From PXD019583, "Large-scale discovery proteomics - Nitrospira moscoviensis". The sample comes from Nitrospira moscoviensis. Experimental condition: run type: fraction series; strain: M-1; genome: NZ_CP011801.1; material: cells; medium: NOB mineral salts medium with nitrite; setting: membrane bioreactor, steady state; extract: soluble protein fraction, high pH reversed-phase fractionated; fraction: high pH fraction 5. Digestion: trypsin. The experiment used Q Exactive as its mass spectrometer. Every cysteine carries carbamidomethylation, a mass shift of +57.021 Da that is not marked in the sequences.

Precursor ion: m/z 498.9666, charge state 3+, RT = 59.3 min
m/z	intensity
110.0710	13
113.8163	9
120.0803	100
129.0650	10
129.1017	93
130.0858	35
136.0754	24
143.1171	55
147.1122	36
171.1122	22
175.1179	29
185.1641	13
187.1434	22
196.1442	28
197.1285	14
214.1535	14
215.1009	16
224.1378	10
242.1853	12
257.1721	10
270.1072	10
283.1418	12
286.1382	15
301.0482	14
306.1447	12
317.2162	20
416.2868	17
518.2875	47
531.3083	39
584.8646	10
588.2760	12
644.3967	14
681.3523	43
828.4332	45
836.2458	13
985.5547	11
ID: QILKPGDVIDVAVK
P(correct): 90%
Next best: none
Modified residues: none
Calculated monoisotopic mass: 1493.8817 Da
Matched intensity: 34%
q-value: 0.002
Source protein: Penicillin-binding protein 1A (mrcA, A0A0K2GID9)
Residues: 415-428
Species: Nitrospira moscoviensis
Precursor neutral mass: 1493.878 Da
Peak labels: y1-H2O (129.10) | y1-NH3 (130.09) | y1 (147.11) | a2 (214.15) | b2-H2O (224.14) | internal PGD (270.11) | internal DVA (286.14) | y3 (317.22) | y4 (416.29) | y5 (531.31) | y6 (644.40)